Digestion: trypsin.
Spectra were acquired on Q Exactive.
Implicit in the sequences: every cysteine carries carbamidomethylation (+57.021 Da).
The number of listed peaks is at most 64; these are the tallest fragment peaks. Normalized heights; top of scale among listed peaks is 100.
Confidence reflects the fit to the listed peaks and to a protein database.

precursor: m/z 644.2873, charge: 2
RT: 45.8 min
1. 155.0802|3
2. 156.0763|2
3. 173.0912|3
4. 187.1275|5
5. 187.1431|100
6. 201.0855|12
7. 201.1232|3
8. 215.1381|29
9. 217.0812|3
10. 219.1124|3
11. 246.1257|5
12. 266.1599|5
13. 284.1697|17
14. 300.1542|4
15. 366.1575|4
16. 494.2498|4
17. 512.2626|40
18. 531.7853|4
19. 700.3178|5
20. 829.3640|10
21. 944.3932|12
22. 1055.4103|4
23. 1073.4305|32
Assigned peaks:
284.1697: y2
512.2626: y4
700.3178: y6
829.3640: y7
944.3932: y8
1073.4305: y9
215.1381: b2
266.1599: y2-H2O
494.2498: y4-H2O
1055.4103: y9-H2O
187.1431: a2
366.1575: internal PMH
Peptide matches:
  TIEDEGMPMHK (prob. 99%)
PTMs: none
Elemental formula: C53H86N14O19S2
Monoisotopic mass: 1286.5635 Da
Mass error: -2.7 ppm
Bond coverage: 6 of 10
Measured neutral mass: 1286.560 Da
Order taken from the database: T1-I2, G6-M7, P8-M9, H10-K11